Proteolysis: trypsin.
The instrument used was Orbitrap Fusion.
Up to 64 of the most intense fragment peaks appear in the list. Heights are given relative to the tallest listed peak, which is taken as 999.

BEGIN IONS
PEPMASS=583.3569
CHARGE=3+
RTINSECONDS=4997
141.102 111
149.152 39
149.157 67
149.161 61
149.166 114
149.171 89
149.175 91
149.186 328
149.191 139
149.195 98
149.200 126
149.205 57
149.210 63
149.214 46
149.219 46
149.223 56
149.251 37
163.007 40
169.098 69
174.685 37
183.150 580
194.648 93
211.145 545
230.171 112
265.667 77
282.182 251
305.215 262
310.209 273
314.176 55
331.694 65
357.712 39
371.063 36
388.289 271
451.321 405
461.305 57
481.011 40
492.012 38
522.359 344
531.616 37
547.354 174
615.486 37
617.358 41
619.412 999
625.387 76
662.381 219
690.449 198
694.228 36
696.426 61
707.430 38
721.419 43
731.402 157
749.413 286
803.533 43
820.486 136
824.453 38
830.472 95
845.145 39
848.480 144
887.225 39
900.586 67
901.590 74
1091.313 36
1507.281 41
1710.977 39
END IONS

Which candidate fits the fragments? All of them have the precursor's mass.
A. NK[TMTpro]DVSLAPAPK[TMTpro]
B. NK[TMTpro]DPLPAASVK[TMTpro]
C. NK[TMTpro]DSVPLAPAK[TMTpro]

The answer is C. A count of matched b and y ions gives 8 for A, 4 for B and 12 for C.

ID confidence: 99%
Labelled peaks:
141.102: int. AP-CO
169.098: int. AP
183.150: int. PL-CO
211.145: int. PL
265.667: b(2)-NH3++
282.182: int. PLA
305.215: tag ion
310.209: y(3)++
331.694: b(3)++
451.321: y(1)
522.359: y(2)
547.354: b(2)
619.412: y(3)
662.381: b(3)
690.449: y(4)
721.419: a(4)
731.402: b(4)-H2O
749.413: b(4)
803.533: y(5)
820.486: a(5)
830.472: b(5)-H2O
848.480: b(5)
900.586: y(6)
901.590: y(6) iso1